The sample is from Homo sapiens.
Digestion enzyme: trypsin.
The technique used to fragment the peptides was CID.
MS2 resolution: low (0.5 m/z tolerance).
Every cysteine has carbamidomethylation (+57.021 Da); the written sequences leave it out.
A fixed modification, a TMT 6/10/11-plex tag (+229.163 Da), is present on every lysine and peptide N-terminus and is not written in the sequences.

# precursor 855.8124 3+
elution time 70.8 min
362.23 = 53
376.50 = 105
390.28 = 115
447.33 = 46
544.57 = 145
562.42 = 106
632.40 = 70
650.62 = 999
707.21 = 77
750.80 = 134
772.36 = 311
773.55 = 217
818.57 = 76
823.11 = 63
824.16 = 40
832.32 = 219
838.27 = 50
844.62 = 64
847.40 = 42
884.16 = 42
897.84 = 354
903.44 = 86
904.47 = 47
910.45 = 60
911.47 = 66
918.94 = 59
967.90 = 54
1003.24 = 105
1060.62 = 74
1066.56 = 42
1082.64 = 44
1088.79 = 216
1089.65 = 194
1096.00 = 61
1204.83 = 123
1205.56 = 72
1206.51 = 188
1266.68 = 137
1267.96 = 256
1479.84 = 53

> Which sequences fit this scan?
CPSGVKPDLSYMPIWK
Certainty: 0.99
Could also be: none

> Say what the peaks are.
b8(2+) (650.62); b12(2+) (897.84); y4 (772.36); b11(2+) (832.32); y15(2+) (1088.79); b6(2+) (544.57); y8 (1266.68); b10(2+) (750.80); b1 (390.28); y2 (562.42); y1 (376.50); y5 (903.44); b9(2+) (707.21); b11-H2O(2+) (823.11); y11(2+) (918.94); y12(2+) (967.90); a1 (362.23); y5+i (904.47); y6 (1066.56)

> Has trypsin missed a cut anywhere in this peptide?
Zero missed sites.

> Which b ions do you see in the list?
b1, b6, b8, b9, b10, b11 and b12.

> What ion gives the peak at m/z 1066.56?
What appears at m/z 1066.56 is y6, namely the last 6 residues (YMPIWK), charge 1+.

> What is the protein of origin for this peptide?
Receptor tyrosine-protein kinase erbB-2 (ERBB2, P04626), residues 600 to 615.